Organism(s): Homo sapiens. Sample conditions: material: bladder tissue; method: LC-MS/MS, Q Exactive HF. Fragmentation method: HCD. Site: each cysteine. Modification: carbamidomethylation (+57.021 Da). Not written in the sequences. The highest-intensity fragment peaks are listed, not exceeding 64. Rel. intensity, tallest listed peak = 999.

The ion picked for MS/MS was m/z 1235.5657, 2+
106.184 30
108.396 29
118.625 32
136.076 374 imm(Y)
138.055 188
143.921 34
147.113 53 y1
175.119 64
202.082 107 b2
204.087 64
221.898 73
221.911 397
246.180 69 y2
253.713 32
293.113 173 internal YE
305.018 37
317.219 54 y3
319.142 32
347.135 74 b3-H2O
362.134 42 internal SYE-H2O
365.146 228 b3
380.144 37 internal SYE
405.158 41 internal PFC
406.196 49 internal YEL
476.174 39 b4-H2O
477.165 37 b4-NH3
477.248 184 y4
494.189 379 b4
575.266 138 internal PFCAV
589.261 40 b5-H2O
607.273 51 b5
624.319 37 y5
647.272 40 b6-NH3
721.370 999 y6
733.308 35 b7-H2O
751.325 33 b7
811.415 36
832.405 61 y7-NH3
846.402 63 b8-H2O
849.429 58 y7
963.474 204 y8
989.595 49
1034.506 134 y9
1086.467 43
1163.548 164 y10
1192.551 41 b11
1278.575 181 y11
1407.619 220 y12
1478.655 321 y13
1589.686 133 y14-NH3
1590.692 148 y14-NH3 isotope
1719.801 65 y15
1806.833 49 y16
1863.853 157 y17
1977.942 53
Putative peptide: NSYELGSLQAEDEANQPFCAVK
Certainty: very high, 99%
Close rivals: none close
Elemental formula: C105H160N28O39S
Calculated mass: 2469.1118 Da
Mass error: +2.0 ppm
Protein match: Protein kinase C delta type (PRKCD, Q05655)
Location: 10-31
Order taken from the database: N1-S2, L8-Q9